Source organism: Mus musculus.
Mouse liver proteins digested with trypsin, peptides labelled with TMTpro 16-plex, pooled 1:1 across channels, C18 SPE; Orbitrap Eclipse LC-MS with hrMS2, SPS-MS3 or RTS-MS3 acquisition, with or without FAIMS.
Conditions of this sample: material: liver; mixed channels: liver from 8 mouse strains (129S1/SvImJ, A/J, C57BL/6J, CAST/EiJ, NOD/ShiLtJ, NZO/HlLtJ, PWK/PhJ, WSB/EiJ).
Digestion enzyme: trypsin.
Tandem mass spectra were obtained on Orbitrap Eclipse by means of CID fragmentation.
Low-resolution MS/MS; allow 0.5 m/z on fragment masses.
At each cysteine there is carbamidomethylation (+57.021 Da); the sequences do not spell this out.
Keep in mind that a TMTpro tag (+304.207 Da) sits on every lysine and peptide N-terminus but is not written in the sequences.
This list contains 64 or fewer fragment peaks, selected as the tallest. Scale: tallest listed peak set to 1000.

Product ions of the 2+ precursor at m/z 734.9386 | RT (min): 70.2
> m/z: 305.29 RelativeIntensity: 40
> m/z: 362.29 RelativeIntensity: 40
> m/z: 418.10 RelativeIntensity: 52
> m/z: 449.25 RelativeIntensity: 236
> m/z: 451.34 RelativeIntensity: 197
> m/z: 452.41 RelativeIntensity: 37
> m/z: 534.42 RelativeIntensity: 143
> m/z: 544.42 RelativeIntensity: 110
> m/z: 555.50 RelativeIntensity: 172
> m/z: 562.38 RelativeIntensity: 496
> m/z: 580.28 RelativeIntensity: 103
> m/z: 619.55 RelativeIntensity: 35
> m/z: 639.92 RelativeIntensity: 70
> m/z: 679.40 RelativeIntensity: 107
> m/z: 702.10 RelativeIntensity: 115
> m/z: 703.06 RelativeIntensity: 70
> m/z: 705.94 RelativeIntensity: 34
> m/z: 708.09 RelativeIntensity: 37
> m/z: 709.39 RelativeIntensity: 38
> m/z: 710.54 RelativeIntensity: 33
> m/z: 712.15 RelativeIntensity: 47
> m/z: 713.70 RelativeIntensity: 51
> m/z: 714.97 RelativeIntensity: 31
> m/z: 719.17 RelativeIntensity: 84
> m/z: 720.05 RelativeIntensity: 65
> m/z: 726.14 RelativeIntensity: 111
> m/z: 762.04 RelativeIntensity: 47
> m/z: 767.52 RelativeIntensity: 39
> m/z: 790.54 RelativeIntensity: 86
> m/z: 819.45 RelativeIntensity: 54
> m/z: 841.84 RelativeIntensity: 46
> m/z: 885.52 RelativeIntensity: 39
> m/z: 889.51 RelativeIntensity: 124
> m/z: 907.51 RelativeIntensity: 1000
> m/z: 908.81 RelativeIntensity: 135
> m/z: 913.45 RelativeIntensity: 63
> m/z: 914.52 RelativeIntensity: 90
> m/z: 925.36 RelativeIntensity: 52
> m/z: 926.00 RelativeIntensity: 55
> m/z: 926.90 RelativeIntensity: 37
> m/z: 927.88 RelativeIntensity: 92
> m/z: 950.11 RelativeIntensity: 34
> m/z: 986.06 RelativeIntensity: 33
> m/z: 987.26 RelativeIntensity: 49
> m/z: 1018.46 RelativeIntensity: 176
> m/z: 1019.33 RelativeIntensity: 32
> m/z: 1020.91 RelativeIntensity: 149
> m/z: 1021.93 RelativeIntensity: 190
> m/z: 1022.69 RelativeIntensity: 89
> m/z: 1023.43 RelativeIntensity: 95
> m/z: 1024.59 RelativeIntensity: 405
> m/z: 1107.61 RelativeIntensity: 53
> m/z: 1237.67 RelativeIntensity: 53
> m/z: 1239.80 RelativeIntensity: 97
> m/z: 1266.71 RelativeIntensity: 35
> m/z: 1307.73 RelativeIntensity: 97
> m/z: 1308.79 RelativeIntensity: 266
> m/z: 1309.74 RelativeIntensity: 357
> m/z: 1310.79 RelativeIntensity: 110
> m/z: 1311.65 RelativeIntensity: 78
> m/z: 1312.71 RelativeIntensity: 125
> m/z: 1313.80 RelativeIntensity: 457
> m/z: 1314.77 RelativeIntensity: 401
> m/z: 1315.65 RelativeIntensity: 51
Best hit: GSIPMVEK
Chance of being right: 0.99
Also possible: none
Modifications: only the fixed ones
Mass error: +0.7 ppm
Bond coverage: 6 of 7
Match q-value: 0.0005
Source protein: Cytochrome P450 2C39 (Cyp2c39, P56656)
Location: 98-105
Taxon: Mus musculus
Annotated peaks: b1 (362.29), b2 (449.25), y1 (451.34), y1 M+1 (452.41), a3 (534.42), b3-18 (544.42), b3 (562.38), y2 (580.28), y3 (679.40), prec-18^2 (726.14), b5 (790.54), b6 (889.51), y5 (907.51), b7 (1018.46), b7 M+1 (1019.33), y7 (1107.61)